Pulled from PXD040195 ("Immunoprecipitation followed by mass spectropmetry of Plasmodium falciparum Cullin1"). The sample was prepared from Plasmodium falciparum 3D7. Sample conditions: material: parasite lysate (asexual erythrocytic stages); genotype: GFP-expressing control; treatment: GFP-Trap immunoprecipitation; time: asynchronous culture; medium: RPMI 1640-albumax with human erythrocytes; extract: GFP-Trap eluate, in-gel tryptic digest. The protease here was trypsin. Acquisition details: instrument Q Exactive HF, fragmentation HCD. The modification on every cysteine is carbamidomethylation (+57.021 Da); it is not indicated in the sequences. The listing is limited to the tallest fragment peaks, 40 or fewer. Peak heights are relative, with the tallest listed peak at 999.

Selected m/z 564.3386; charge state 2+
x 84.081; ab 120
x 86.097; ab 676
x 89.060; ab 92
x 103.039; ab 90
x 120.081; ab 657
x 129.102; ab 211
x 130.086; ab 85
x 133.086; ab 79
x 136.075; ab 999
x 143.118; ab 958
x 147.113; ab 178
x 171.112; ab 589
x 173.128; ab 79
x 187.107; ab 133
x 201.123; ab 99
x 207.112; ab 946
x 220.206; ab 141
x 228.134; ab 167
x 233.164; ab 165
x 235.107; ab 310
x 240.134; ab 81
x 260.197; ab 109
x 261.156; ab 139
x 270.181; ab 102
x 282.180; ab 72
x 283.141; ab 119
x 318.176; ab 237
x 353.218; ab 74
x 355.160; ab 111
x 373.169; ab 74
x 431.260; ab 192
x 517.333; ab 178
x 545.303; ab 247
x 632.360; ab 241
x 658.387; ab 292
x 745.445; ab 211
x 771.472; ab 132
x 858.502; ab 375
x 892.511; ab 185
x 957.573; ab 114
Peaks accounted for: immonium K-NH3 = 84.081 | immonium L/I = 86.097 | y1-H2O = 129.102 | y1-NH3 = 130.086 | a2 = 143.118 | y1 = 147.113 | b2 = 171.112 | int SL-CO = 173.128 | int VS = 187.107 | int SL = 201.123 | int LN = 228.134 | y2 = 261.156 | b3 = 270.181 | y3 = 318.176 | y4 = 431.260 | y5 = 545.303 | y6 = 658.387 | y7 = 771.472 | y8 = 858.502 | y9 = 957.573
Candidate: GIVSLLNLGNK, probability 90%
Modified residues: none; Molecular formula: C50H90N14O15; Theoretical neutral mass: 1126.6710 Da; Precursor mass error: -7.4 ppm; Matched intensity: 51%; Backbone bonds with an ion: 9 of 10; Source protein: Merozoite surface protein 1 (MSP1, Q8I0U8); Location: 975-985; Taxon: Plasmodium falciparum; Order not fixed by the main ion series: G1-I2